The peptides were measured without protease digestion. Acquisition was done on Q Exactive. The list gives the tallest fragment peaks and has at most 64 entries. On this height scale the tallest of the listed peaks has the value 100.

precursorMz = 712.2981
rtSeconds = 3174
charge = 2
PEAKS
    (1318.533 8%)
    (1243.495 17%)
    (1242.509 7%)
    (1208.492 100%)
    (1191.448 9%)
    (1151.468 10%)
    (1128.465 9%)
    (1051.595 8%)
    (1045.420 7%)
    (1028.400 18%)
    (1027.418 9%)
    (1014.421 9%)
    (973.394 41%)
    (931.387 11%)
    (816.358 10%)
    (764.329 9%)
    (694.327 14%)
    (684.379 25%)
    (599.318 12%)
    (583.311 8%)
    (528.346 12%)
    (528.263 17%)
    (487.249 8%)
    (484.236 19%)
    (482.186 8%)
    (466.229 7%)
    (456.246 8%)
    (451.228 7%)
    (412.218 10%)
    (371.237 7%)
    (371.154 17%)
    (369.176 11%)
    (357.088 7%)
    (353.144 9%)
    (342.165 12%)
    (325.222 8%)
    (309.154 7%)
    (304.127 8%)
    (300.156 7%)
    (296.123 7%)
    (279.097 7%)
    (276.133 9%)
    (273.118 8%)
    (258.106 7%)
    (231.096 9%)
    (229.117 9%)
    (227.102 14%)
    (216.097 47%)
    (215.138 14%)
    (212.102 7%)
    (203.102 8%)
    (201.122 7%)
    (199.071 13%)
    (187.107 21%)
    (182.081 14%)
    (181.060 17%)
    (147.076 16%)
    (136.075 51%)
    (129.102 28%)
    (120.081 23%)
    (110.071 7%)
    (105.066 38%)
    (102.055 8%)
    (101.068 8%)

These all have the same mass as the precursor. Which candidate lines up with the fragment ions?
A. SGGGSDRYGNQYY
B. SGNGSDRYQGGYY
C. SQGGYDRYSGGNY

Selected: C, SQGGYDRYSGGNY.

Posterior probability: 0.99
Matched peaks: 136.075 imm. Y | 182.081 y1 | 199.071 b2-NH3 | 216.097 b2 | 273.118 b3 | 279.097 y2-NH3 | 296.123 y2 | 353.144 y3 | 764.329 b7 | 816.358 y7 | 931.387 y8 | 1014.421 b9 | 1128.465 b11 | 1151.468 y10 | 1208.492 y11 | 1242.509 b12 | 1318.533 y12-H2O